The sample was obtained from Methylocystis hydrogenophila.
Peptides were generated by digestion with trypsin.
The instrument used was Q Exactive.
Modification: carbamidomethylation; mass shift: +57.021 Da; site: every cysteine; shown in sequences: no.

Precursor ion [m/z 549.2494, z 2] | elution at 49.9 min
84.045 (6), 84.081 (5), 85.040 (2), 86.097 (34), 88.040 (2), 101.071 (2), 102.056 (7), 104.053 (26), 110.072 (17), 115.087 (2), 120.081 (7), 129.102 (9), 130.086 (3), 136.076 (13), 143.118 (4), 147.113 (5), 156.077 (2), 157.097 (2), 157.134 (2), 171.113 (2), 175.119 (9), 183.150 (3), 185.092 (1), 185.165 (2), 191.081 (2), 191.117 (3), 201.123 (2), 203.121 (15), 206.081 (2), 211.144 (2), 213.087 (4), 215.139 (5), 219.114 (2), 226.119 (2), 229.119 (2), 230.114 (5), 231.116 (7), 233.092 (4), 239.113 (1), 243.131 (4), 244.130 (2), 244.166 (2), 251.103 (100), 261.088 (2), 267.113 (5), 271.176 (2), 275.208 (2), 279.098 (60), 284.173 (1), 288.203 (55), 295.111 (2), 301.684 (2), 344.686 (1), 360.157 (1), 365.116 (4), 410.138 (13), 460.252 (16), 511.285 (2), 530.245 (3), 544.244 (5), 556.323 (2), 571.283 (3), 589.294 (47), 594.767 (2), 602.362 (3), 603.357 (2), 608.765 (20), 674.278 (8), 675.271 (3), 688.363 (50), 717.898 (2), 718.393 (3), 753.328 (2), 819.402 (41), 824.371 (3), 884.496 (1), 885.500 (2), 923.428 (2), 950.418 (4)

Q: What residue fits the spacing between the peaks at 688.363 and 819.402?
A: For a gap of 131.039, the match is methionine (M), with residue mass 131.040.

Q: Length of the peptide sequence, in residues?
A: Residues: 9.

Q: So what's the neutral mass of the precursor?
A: Multiplying (m/z − 1.00728) by 2 gives a neutral mass of 1096.484 Da.

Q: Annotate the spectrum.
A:
mz,ion
251.103,a2
279.098,b2
288.203,y2
688.363,y6
589.294,y5
819.402,y7
86.097,imm(L/I)
104.053,imm(M)
460.252,y4
203.121,int MV-CO
136.076,imm(Y)
410.138,b3
175.119,y1
231.116,int MV
102.056,imm(E)
84.045,imm(E-H2O)
571.283,y5-H2O
271.176,y2-NH3
88.040,a1
229.119,int VE
295.111,int YM
261.088,b2-H2O
201.123,int VE-CO
344.686,y6^2
360.157,int MVE

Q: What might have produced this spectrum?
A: DYMVEGDLR
Match confidence: secure

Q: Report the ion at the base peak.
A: m/z 251.103 corresponds to a2, i.e. the first 2 residues (DY), charge 1+, minus CO.

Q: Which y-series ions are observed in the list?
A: y1, y2, y4, y5, y6 and y7.

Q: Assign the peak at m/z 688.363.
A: The peak at m/z 688.363 is y6: the last 6 residues (VEGDLR), charge 1+.

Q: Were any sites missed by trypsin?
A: Count: 0.